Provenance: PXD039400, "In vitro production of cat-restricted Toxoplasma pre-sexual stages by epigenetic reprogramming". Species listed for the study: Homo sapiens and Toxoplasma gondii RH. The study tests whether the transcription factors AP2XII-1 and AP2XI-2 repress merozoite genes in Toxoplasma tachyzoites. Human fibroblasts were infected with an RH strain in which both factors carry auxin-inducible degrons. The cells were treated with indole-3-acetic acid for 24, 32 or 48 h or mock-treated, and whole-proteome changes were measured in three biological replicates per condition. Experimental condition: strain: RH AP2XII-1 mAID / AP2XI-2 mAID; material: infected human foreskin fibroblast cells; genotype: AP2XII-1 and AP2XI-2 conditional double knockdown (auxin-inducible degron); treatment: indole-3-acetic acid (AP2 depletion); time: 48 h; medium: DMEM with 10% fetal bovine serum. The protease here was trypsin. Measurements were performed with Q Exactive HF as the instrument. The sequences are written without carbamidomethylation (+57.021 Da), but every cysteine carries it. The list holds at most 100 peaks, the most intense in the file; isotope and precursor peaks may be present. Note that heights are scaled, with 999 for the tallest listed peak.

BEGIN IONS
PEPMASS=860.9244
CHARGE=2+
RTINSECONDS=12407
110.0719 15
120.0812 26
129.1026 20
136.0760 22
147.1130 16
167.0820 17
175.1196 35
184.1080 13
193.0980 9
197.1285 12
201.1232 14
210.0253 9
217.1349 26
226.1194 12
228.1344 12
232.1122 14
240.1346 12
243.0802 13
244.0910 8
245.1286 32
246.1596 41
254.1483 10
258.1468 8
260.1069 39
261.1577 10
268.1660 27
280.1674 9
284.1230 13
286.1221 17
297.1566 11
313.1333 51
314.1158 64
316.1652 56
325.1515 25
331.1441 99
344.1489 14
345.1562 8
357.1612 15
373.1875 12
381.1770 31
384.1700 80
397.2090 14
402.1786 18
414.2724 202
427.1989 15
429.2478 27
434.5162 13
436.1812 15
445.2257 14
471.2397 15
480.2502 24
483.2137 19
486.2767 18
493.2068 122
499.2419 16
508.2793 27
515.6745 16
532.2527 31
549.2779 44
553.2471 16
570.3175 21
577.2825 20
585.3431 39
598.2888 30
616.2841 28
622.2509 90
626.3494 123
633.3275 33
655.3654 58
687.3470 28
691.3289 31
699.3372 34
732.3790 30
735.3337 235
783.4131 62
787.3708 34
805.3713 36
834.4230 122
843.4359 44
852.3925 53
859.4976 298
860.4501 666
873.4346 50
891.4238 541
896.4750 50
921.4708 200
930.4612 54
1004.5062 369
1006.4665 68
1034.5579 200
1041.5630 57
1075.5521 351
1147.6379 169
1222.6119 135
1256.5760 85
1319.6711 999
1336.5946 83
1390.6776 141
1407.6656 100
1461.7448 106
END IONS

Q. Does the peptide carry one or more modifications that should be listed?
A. No, there is none to report.

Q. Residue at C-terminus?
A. K = lysine.

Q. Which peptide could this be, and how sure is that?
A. QMAAPFAIGVLEGCEK
Certainty: 0.99
Competing matches: none

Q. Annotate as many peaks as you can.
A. y1 at 147.1130; y3 at 436.1812; y4 at 493.2068; y5 at 622.2509; y6 at 735.3337; y8 at 891.4238; y9 at 1004.5062; y10 at 1075.5521; y11 at 1222.6119; y12 at 1319.6711; y14 at 1461.7448; b2 at 260.1069; b3 at 331.1441; b4 at 402.1786; y1-H2O at 129.1026; y2-H2O at 258.1468; y13-NH3++ at 687.3470; b2-NH3 at 243.0802; b3-H2O at 313.1333; b3-NH3 at 314.1158; b4-H2O at 384.1700; b7-H2O at 699.3372; a2 at 232.1122; internal PF-CO at 217.1349; internal AAP at 240.1346; internal PF at 245.1286; internal APF at 316.1652; internal PFAI at 429.2478; internal PFAIGV at 585.3431; imm. F at 120.0812

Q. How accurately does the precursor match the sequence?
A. Calculated m/z 860.9235 implies an error of +1.1 ppm.

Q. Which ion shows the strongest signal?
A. m/z 1319.6711, ion y12, the last 12 residues (PFAIGVLEGCEK), charge 1+.

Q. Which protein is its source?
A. Cytochrome b5 family heme/steroid binding domain-containing protein (BN1205_055350, B9PX54, Toxoplasma gondii), residues 75 to 90.

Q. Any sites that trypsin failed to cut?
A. No site was missed.